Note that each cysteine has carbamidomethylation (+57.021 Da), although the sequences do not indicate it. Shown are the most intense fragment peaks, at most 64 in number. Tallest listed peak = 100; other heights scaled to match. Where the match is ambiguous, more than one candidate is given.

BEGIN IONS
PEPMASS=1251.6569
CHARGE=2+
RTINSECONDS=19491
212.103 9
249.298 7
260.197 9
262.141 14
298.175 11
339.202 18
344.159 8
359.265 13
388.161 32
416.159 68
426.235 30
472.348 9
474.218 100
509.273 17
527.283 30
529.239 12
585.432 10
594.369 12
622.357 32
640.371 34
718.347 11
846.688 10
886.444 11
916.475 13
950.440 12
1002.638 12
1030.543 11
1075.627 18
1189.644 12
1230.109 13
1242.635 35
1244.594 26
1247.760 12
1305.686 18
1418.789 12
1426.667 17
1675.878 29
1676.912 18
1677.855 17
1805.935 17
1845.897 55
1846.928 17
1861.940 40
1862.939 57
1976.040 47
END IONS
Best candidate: SPLQTIGEEQ(deam)TQNPYTELLVLK [medium, 70%]; or SPLQTIGEEQTQNPYTELLVLK as its M+1 isotope [very low, 20%]
Source protein: WD repeat-containing protein 41 (WDR41, Q9HAD4); Residues: 19-40; Species: Homo sapiens
Assigned peaks for the first candidate: NP internal 212.10 | y2 260.20 | b3 298.18 | PLQ internal 339.20 | TQN internal 344.16 | y3 359.27 | b4 426.24 | y4 472.35 | b5-H2O 509.27 | b5 527.28 | y5 585.43 | b6-H2O 622.36 | b6 640.37 | y18-NH3²⁺ 1030.54 | y9 1075.63 | p-H2O²⁺ 1242.64 | y12 1418.79 | y15 1805.94 | y16-NH3 1845.90 | y16 1862.94 | y17 1976.04

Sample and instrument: The sample comes from Homo sapiens. Human cell lysate tryptic digest; online SCX (homemade column, salt steps 5–500 mM plus flow-through) to trap to 50 cm EASY-Spray C18 RP UHPLC, or 1D RP gradients 45–600 min; Q Exactive DDA. The protease here was trypsin. Fragmentation technique: HCD.